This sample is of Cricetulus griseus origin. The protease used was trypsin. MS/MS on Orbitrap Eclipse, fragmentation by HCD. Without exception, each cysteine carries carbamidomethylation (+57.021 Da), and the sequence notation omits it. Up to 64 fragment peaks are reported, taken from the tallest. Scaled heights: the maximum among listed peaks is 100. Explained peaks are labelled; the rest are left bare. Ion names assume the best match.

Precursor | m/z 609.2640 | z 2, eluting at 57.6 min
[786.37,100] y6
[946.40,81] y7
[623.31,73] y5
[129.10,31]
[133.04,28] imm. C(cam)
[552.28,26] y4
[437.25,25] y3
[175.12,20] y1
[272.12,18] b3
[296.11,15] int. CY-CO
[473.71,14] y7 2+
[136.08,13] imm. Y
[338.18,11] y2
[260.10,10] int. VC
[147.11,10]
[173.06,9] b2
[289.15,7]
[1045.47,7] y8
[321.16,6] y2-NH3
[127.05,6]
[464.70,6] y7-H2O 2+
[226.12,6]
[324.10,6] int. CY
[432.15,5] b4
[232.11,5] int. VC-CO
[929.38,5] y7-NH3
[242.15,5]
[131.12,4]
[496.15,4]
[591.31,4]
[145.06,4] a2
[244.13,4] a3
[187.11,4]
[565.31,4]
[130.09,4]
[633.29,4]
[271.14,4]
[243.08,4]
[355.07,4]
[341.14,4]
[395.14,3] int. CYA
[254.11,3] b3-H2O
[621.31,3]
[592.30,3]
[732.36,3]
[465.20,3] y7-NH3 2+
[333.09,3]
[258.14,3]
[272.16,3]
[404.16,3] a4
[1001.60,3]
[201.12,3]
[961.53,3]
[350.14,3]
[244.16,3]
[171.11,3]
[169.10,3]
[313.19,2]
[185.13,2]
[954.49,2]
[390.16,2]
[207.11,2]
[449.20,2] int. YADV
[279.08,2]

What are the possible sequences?
1. GDVCYADVYR 99%

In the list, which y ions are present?
y1, y2, y3, y4, y5, y6, y7 and y8.

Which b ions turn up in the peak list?
b2, b3 and b4.

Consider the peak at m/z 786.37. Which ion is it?
The annotation at m/z 786.37 is y6, which stands for the last 6 residues (YADVYR), charge 1+.